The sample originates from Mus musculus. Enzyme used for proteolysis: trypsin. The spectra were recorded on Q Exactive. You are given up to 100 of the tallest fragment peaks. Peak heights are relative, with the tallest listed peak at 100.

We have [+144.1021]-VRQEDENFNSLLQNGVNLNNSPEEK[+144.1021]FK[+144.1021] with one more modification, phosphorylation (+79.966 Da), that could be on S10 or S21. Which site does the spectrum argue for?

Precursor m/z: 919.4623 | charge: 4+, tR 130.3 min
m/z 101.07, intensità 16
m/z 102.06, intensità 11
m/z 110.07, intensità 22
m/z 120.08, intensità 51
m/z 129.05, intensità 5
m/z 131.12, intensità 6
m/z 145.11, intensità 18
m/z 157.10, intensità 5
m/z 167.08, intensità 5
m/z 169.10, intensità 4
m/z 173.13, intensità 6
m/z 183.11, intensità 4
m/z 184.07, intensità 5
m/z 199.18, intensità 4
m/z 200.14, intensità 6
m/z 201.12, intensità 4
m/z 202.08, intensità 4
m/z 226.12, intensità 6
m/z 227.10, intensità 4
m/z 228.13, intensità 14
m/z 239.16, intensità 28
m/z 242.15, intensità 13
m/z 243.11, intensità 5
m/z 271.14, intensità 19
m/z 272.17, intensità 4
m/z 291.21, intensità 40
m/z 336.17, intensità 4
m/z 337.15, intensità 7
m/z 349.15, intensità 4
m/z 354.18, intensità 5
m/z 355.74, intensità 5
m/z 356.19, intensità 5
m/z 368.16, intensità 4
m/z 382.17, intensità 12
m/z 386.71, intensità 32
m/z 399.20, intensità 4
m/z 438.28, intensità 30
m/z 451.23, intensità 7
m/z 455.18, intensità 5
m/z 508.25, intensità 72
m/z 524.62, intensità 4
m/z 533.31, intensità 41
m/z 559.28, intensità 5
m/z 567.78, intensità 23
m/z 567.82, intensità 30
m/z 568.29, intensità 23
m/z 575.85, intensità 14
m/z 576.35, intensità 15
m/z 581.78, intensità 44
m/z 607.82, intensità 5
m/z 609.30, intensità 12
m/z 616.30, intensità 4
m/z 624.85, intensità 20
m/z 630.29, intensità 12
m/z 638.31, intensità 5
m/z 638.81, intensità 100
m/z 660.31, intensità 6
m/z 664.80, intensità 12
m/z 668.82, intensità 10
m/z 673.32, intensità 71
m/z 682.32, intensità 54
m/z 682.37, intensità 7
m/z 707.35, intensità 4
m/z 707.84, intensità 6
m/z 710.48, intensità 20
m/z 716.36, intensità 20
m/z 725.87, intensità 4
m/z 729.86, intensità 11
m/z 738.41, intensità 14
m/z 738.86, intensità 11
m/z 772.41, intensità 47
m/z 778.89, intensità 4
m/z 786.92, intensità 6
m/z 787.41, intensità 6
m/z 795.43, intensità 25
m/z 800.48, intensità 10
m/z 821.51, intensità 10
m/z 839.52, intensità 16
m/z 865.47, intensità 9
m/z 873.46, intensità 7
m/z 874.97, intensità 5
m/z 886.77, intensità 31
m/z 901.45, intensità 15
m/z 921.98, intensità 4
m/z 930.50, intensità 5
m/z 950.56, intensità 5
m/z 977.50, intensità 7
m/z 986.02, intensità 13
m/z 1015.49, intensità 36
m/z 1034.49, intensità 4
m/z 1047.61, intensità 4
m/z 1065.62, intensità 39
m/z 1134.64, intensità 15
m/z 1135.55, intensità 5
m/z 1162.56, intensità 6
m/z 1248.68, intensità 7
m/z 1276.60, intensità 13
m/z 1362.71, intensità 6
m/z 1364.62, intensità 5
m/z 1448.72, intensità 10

Assigned site S21: [+144.1021]-VRQEDENFNSLLQNGVNLNNS[+79.9663]PEEK[+144.1021]FK[+144.1021]. Evidence: b(10)^2 at 682.32 and b(11)^2 at 738.86. Fits S21. Does not fit S10.

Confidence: 99%
Annotated peaks: {"101.07": "Q immonium", "102.06": "E immonium", "120.08": "F immonium", "145.11": "tag ion", "157.10": "int. GV", "173.13": "int. SL-CO", "183.11": "int. SL-H2O", "184.07": "int. NS-H2O", "200.14": "int. NL-CO", "201.12": "int. SL", "202.08": "int. NS", "227.10": "int. PE", "228.13": "int. NL", "242.15": "int. LQ", "243.11": "int. QN", "271.14": "int. NGV", "291.21": "y(1)", "349.15": "int. FNS", "355.74": "y(3)^2", "356.19": "int. LQN", "386.71": "b(5)^2", "399.20": "int. QNGV", "438.28": "y(2)", "451.23": "b(6)^2", "508.25": "b(7)^2", "533.31": "y(6)^2", "567.82": "y(7)-H3PO4^2", "581.78": "b(8)^2", "624.85": "y(8)-H3PO4^2", "630.29": "b(9)-NH3^2", "638.81": "b(9)^2", "673.32": "b(10)-H2O^2", "682.32": "b(10)^2", "710.48": "y(3)", "729.86": "b(11)-H2O^2", "738.41": "y(10)-H3PO4^2", "738.86": "b(11)^2", "772.41": "b(5)", "795.43": "y(11)-H3PO4^2", "821.51": "y(4)-H2O", "839.52": "y(4)", "901.45": "b(6)", "930.50": "y(14)-H3PO4^2", "950.56": "y(5)-H2O", "1015.49": "b(7)", "1047.61": "y(6)-H2O", "1065.62": "y(6)", "1134.64": "y(7)-H3PO4", "1162.56": "b(8)", "1248.68": "y(8)-H3PO4", "1276.60": "b(9)", "1362.71": "y(9)-H3PO4"}